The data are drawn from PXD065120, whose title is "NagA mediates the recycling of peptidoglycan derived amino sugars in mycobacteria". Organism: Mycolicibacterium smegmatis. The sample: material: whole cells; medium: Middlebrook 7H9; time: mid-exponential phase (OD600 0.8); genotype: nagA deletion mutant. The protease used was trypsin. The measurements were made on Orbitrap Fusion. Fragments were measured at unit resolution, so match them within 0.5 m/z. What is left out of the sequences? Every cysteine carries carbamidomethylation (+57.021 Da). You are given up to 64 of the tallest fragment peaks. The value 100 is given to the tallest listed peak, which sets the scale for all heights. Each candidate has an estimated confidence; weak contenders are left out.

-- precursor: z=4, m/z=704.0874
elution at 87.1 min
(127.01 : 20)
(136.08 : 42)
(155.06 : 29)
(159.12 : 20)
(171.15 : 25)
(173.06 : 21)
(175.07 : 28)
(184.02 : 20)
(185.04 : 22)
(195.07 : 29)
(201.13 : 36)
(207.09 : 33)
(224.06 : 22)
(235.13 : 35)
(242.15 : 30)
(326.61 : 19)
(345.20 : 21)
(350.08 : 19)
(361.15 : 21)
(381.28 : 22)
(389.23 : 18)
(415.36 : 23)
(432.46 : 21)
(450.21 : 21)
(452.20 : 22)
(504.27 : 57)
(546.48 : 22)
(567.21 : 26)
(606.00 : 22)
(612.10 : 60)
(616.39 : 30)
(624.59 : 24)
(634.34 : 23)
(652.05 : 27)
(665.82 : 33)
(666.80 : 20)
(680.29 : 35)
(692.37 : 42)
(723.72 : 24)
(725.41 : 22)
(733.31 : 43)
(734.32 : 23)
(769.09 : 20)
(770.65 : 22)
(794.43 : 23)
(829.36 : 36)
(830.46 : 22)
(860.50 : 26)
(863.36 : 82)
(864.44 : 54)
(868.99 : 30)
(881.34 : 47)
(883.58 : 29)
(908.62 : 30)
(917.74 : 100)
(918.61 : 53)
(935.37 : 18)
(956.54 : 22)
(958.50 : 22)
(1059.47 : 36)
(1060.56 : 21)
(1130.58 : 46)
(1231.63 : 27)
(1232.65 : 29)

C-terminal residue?
R, arginine.

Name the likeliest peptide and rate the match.
GHWADIGGSVPGSFDVTATEHFAEGLR
Conf.: secure, 99%

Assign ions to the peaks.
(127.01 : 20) [unassigned]
(136.08 : 42) [unassigned]
(155.06 : 29) [unassigned]
(159.12 : 20) [Imm-W]
(171.15 : 25) [unassigned]
(173.06 : 21) [y3 2+]
(175.07 : 28) [y1]
(184.02 : 20) [unassigned]
(185.04 : 22) [unassigned]
(195.07 : 29) [b2]
(201.13 : 36) [unassigned]
(207.09 : 33) [unassigned]
(224.06 : 22) [unassigned]
(235.13 : 35) [unassigned]
(242.15 : 30) [unassigned]
(326.61 : 19) [unassigned]
(345.20 : 21) [y3]
(350.08 : 19) [unassigned]
(361.15 : 21) [unassigned]
(381.28 : 22) [b3]
(389.23 : 18) [unassigned]
(415.36 : 23) [y7 2+]
(432.46 : 21) [unassigned]
(450.21 : 21) [unassigned]
(452.20 : 22) [b4]
(504.27 : 57) [unassigned]
(546.48 : 22) [unassigned]
(567.21 : 26) [b5]
(606.00 : 22) [unassigned]
(612.10 : 60) [y17 3+]
(616.39 : 30) [y11 2+]
(624.59 : 24) [unassigned]
(634.34 : 23) [unassigned]
(652.05 : 27) [unassigned]
(665.82 : 33) [y12 2+]
(666.80 : 20) [unassigned]
(680.29 : 35) [b6]
(692.37 : 42) [y6]
(723.72 : 24) [y13 2+]
(725.41 : 22) [unassigned]
(733.31 : 43) [b15-H2O 2+]
(734.32 : 23) [unassigned]
(769.09 : 20) [unassigned]
(770.65 : 22) [unassigned]
(794.43 : 23) [b8]
(829.36 : 36) [y7]
(830.46 : 22) [y7 13C]
(860.50 : 26) [unassigned]
(863.36 : 82) [b9-H2O]
(864.44 : 54) [b9-H2O 13C]
(868.99 : 30) [y16 2+]
(881.34 : 47) [b9]
(883.58 : 29) [unassigned]
(908.62 : 30) [unassigned]
(917.74 : 100) [y17 2+]
(918.61 : 53) [unassigned]
(935.37 : 18) [unassigned]
(956.54 : 22) [unassigned]
(958.50 : 22) [y8]
(1059.47 : 36) [y9]
(1060.56 : 21) [y9 13C]
(1130.58 : 46) [y10]
(1231.63 : 27) [y11]
(1232.65 : 29) [unassigned]